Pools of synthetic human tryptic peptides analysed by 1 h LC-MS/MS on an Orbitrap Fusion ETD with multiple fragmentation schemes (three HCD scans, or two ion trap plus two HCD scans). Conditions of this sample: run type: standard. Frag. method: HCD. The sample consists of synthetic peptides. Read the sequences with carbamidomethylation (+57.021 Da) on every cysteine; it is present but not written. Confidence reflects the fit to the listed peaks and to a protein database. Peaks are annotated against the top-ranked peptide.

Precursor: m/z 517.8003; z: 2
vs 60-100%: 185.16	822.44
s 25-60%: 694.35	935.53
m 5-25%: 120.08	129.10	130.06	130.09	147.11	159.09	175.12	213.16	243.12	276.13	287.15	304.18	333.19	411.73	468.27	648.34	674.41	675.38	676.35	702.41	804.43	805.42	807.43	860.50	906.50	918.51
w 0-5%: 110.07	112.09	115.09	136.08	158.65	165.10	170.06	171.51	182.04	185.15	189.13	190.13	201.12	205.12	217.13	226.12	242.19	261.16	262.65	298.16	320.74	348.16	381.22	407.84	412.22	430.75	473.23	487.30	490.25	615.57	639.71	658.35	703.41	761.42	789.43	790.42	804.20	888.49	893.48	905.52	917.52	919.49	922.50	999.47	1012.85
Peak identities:
112.09 immonium R-NH3
120.08 immonium F
129.10 y(1)-H2O
130.09 y(1)-NH3
147.11 y(1)
159.09 immonium W
185.16 a(2)
213.16 b(2)
261.16 internal IF
304.18 internal FR
333.19 y(2)
411.73 y(5)++
468.27 y(6)++
658.35 y(4)-NH3
675.38 y(4)
702.41 b(5)
805.42 y(5)-NH3
822.44 y(5)
860.50 a(6)
888.49 b(6)
918.51 y(6)-NH3
935.53 y(6)
Shortlist:
#1 VIFRWWK	95%
Molecular formula: C54H75N13O8; Calculated mass: 1033.5862 Da; Explained intensity: 65%; Neutral mass: 1033.586 Da; Residues the ladder does not order: R4-W5